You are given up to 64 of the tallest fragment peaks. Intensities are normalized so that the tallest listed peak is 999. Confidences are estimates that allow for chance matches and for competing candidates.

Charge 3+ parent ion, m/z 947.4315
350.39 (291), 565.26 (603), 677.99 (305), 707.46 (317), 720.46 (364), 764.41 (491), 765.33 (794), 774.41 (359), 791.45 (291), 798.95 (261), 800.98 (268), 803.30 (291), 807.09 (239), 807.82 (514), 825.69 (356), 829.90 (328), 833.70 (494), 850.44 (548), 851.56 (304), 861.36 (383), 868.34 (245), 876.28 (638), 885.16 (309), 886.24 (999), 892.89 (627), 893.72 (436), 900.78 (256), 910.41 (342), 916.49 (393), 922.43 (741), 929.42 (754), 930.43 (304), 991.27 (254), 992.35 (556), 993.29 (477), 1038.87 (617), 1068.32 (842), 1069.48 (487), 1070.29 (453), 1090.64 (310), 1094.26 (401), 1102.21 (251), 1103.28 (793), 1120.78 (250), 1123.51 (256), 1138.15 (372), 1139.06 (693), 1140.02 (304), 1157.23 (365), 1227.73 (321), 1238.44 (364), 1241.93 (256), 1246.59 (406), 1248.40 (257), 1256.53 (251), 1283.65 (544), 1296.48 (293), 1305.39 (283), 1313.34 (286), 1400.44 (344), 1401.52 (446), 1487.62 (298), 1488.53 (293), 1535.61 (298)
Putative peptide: SDFPDNFVFGTATSAYQVEGAAFEGGR
How sure: 99%
Could also be: nothing close
Modified residues: none | Monoisotopic mass: 2839.2726 Da | Explained intensity: 23% | Bonds covered: 10 of 26 | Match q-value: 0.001 | Taxon: Ceratopteris richardii | Measured neutral mass: 2839.273 Da | Order not fixed by the main ion series: S1-V8, F9-T11, A12-S14, Q17-E19, F23-G25, G26-R27
Assigned peaks:
- 565.26: y5
- 677.99: y13^2
- 707.46: y7
- 764.41: y8
- 807.82: y16^2
- 861.36: b16^2
- 922.43: b8
- 1038.87: b19^2
- 1094.26: b21-18^2
- 1103.28: b21^2
- 1283.65: y12
- 1305.39: b25^2

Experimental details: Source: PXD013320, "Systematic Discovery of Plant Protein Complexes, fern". Sampled organism(s): Ceratopteris richardii. Conditions of this sample: run type: fraction series; material: frond extract; extract: native extract, size exclusion chromatography. The proteins underwent trypsin digestion. The experiment used Orbitrap Fusion as its mass spectrometer. Fragment masses are of low resolution, good to about 0.5 m/z.